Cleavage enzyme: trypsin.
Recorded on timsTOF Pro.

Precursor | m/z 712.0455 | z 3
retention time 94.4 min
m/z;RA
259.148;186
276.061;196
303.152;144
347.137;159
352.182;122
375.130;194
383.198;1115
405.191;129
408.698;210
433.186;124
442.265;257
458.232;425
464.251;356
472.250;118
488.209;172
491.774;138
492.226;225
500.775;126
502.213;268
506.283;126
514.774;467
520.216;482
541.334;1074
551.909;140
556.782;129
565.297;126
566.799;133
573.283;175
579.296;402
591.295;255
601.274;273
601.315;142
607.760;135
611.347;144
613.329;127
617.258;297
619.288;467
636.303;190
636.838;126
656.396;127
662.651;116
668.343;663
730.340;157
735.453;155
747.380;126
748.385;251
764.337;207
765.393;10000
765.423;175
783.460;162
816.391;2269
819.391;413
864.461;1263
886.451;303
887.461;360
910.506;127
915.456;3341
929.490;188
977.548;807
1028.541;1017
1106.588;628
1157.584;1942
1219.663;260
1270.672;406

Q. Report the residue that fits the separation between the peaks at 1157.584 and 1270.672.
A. Measured gap 113.088 versus residue mass 113.084: a match to leucine or isoleucine (L/I).

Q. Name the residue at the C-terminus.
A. Residue: lysine (K).

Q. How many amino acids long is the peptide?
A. It has 19 residues.

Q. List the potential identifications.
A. KAELVC[+57.0215]DVIELVPGFMSVK [near certain]

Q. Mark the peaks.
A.
464.25	y4
668.34	y6
765.39	y7
383.20	y7++
864.46	y8
977.55	y9
1106.59	y10
1219.66	y11
442.27	b4
541.33	b5
816.39	b7
408.70	b7++
915.46	b8
458.23	b8++
1028.54	b9
514.77	b9++
1157.58	b10
579.30	b10++
1270.67	b11
747.38	y7-H2O
887.46	a8
375.13	int VC[+57.0215]D
433.19	int PGFM
619.29	int PGFMSV

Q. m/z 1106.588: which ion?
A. The signal at m/z 1106.588 is annotated y10: the last 10 residues (ELVPGFMSVK), charge 1+.